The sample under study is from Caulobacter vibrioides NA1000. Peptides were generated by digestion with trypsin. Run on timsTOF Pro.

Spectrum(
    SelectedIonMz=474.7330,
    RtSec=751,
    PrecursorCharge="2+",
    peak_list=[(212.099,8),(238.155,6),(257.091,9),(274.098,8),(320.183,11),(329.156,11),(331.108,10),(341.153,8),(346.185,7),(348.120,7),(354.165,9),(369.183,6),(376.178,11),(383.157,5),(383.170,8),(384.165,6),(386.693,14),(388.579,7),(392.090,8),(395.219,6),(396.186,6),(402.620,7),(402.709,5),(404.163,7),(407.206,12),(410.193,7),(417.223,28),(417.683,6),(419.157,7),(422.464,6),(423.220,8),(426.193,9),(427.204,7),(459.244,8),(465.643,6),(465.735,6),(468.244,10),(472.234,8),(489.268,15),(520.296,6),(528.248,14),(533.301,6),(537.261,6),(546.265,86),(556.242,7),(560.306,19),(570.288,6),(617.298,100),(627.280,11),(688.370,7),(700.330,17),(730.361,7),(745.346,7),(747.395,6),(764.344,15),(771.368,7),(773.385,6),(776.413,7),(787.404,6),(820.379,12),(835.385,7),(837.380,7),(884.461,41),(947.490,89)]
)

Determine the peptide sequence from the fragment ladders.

The 2+ precursor ion, m/z 474.7330, has neutral mass 947.451 Da.

y series from the C-terminal end, starting value H2O + H+ (19.018):
y? 346.185: +327.167 = a stretch that the mass alone does not identify
y? 417.223: +71.038 = A
y? 546.265: +129.042 = E
y? 617.298: +71.033 = A
y? 764.344: +147.046 = M(+15.99)
y? 835.385: +71.041 = A
How far from the last y ion to MH+? 113.07 = L/I

That gives LAM[+15.9949]AEA<gap 327.167>; these steps do not settle the rest. Read L as L or I.

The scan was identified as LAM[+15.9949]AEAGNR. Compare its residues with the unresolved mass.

GNR accounts for the 327.167 gap (calc. 327.166).
The whole peptide comes to 947.449 Da, against 947.451 measured.

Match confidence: 99%
Fragment ions: 329.156 (y3-NH3), 346.185 (y3), 417.223 (y4), 465.735 (precursor-H2O 2+), 468.244 (b5-CH4SO), 528.248 (y5-H2O), 546.265 (y5), 617.298 (y6), 764.344 (y7), 835.385 (y8)